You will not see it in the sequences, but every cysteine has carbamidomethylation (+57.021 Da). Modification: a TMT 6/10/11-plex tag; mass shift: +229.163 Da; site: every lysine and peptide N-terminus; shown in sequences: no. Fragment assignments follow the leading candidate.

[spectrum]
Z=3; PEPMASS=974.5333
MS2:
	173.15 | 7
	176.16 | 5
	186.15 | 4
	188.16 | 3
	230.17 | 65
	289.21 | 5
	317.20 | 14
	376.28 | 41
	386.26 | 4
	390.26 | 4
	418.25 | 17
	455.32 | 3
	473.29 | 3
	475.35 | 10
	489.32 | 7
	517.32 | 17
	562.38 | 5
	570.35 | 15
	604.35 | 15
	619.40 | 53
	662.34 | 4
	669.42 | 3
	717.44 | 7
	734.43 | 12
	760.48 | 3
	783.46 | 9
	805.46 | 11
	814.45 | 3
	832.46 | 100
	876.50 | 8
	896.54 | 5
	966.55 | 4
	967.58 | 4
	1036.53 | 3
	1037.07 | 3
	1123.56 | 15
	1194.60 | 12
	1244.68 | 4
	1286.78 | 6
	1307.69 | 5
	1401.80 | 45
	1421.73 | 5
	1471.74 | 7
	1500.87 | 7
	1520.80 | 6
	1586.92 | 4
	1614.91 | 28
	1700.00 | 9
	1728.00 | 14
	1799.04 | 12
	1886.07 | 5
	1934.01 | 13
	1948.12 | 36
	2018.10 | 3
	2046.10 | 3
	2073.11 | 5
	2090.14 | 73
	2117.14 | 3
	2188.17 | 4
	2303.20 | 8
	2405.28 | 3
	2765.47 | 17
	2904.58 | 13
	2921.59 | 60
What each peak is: y1+ +K at 376.28, y2+ +V at 475.35, y3+ +S at 562.38, y4+ +G at 619.40, y5+ +D at 734.43, y6+ +A at 805.46, y7+ +A at 876.50, y8+ +C at 1036.53, y9+ +S at 1123.56, y10+ +A at 1194.60, y11+ +L at 1307.69, y12+ +N at 1421.73, y13+ +V at 1520.80, y16+ +PKD at 2090.14, y19+ +SLD at 2405.28, b1+ +S at 317.20, b2+ +T at 418.25, b3+ +V at 517.32, b4+ +S at 604.35, b5+ +L at 717.44, b6+ +D at 832.46, b8+ +PK at 1286.78, b9+ +D at 1401.80, b10+ +V at 1500.87, b11+ +N at 1614.91, b12+ +L at 1728.00, b13+ +A at 1799.04, b14+ +S at 1886.07, b15+ +C at 2046.10, b16+ +A at 2117.14, b17+ +A at 2188.17, b18+ +D at 2303.20, y16-NH3+ at 2073.11, y16-NH3++ at 1037.07, b6-H2O+ at 814.45, a1+ at 289.21, a2+ at 390.26, a3+ at 489.32, a11+ at 1586.92, a12+ at 1700.00, a15+ at 2018.10, p+ at 2921.59, int. PK at 455.32, int. KD at 473.29, int. DPK at 570.35, int. PKDV at 669.42, int. PKDVN at 783.46, int. PKDVNL at 896.54, cleaved tag at 230.17
Matches:
  STVSLDPKDVNLASCAADGSVK: 0.99
Elemental formula: C116[13C]12H216N29[15N]3O42S | Mass error: -0.1 ppm | Intensity explained: 86% | Bond coverage: 20 of 21 | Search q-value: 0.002 | Protein match: U4/U6 small nuclear ribonucleoprotein Prp4 (PRPF4, O43172) | Observed mass: 2920.578 Da | Stretches of unproven order: P7-K8

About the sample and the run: The sample comes from Homo sapiens. Sample conditions: strain: iPSC line with NKX2-1 GFP and SFTPC tdTomato reporters; material: iPSC-derived alveolar epithelial type 2 cells; genotype: doxycycline-inducible KRAS G12D in AAVS1; extract: whole proteome; tmt mix: doxycycline vs vehicle. Protease used: trypsin. What were the spectra measured on? Q Exactive HF-X. The software merged each recognised isotope cluster into one peak at charge 1.